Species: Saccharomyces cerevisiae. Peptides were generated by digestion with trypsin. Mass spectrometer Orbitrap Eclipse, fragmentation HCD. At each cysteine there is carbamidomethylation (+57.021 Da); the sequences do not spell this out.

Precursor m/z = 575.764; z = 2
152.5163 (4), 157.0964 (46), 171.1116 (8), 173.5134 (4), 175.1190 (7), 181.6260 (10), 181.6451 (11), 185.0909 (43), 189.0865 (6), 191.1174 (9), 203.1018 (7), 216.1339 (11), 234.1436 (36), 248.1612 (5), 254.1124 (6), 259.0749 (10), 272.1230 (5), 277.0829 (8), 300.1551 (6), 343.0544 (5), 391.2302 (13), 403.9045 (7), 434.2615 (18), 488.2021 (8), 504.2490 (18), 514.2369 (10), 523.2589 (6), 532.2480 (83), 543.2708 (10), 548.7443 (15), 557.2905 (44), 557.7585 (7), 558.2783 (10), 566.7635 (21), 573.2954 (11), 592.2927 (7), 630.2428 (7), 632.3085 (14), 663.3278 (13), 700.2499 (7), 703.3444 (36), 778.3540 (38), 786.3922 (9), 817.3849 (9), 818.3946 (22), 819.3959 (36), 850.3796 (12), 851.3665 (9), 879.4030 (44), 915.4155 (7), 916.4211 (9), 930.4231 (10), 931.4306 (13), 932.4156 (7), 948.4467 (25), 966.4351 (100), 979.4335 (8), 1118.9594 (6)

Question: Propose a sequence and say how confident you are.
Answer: SPSTDNDSISK, very high

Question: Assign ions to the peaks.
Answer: a_2 157.10, b_2 185.09, ST internal 189.09, y_2-H2O 216.13, y_2 234.14, b_3-H2O 254.11, b_3 272.12, y_4 434.26, b_5 488.20, y_10++ 532.25, p-H2O++ 566.76, y_6 663.33, y_7 778.35, y_8 879.40, y_9 966.44

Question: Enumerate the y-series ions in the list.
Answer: y2, y4, y6, y7, y8, y9 and y10.